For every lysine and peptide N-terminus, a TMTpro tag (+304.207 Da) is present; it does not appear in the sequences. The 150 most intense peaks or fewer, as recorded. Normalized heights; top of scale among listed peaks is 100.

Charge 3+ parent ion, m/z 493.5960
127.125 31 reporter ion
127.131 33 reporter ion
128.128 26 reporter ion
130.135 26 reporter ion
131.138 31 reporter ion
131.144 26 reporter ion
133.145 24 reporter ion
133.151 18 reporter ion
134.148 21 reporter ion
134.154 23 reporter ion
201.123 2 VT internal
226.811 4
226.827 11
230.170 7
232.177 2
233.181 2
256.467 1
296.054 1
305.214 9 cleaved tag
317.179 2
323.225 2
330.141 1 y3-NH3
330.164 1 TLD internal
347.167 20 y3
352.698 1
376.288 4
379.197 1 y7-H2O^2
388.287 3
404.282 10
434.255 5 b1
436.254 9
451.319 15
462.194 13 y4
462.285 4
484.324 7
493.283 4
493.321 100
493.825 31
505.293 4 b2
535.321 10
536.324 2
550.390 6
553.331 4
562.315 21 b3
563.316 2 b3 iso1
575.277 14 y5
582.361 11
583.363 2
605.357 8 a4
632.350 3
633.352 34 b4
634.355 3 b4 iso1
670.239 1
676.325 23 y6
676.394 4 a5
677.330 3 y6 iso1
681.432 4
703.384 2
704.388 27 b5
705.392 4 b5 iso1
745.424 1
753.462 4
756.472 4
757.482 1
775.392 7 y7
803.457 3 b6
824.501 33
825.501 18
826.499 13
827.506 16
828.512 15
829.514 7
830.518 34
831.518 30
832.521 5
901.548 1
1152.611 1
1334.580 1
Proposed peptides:
- EAGAAVTLDGDR, secure
Formula: C55[13C]7H104N16[15N]2O23; Monoisotopic mass: 1477.7697 Da; Precursor mass error: -2.4 ppm; Backbone bonds with an ion: 9 of 11; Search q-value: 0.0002

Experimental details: Proteolysis: trypsin. Instrument for these spectra: Orbitrap Fusion Lumos.